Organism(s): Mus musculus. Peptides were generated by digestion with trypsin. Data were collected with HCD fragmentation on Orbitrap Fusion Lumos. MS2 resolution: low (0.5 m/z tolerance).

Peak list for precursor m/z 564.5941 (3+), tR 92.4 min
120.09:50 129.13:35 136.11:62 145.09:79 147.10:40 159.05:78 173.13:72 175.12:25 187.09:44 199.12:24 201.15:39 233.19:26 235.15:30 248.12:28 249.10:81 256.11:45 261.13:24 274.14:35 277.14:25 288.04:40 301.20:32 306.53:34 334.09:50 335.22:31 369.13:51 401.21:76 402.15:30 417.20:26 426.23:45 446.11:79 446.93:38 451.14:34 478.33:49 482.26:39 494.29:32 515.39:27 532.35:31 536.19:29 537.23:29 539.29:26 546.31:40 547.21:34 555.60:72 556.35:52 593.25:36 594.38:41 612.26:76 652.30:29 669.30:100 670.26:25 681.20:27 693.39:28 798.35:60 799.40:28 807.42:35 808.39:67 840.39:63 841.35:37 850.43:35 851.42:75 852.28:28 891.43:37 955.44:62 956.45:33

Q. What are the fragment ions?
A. y1 +R 175.12, y3 +PE 401.21, y5 +PN 612.26, y6 +G 669.30, y7 +E 798.35, b2 +DA 187.09, b3 +S 274.14, y6-NH3 652.30, b3-H2O 256.11, b5-H2O 482.26, a2 159.05, immonium F 120.09, y6+i 670.26, y7+i 799.40

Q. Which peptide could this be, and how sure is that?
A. DASILFSC[Carbamidomethyl]EGPNPER 0.99

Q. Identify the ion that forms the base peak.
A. The ion observed at m/z 669.30 is y6. It represents the last 6 residues (GPNPER), charge 1+.